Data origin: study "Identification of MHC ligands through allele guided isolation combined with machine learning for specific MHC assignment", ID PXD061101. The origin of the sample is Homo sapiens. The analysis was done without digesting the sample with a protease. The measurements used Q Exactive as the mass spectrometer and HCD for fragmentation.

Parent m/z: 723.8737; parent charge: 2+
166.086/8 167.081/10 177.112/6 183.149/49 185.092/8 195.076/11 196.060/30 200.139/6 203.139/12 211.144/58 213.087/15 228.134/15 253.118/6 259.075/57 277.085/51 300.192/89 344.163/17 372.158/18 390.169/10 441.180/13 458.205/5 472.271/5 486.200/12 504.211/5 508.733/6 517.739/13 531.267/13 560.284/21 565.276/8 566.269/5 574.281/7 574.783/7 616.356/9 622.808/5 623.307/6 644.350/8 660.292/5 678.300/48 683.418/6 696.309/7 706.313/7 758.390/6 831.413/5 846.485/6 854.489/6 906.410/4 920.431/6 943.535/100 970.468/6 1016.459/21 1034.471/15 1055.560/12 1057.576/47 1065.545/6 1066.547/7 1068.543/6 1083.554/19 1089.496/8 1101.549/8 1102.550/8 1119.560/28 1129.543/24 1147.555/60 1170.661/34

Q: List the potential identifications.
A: EM[Oxidation]INPYRNLPLA
Estimated confidence: very strong

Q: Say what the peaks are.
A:
y2 +LA: 203.139
y3 +P: 300.192
y6 +RNL: 683.418
y7 +Y: 846.485
y8 +P: 943.535
y8^2: 472.271
y9 +N: 1057.576
y10 +I: 1170.661
b2 +EM[Oxidation]: 277.085
b3 +I: 390.169
b4 +N: 504.211
b7 +PYR: 920.431
b8 +N: 1034.471
b8^2: 517.739
b9 +L: 1147.555
b9^2: 574.281
b10^2 +P: 622.808
b2-CH4SO: 213.087
b2-H2O: 259.075
b3-H2O: 372.158
b4-H2O: 486.200
b8-CH4SO: 970.468
b8-H2O: 1016.459
b8-H2O^2: 508.733
b9-CH4SO: 1083.554
b9-H2O: 1129.543
b9-H2O^2: 565.276
a9: 1119.560
int(LP-CO): 183.149
int(IN-CO): 200.139
int(LP): 211.144
int(IN): 228.134
int(NPYR): 531.267
int(PYRNL): 644.350
b9^2 isotope: 574.783
b10^2 isotope: 623.307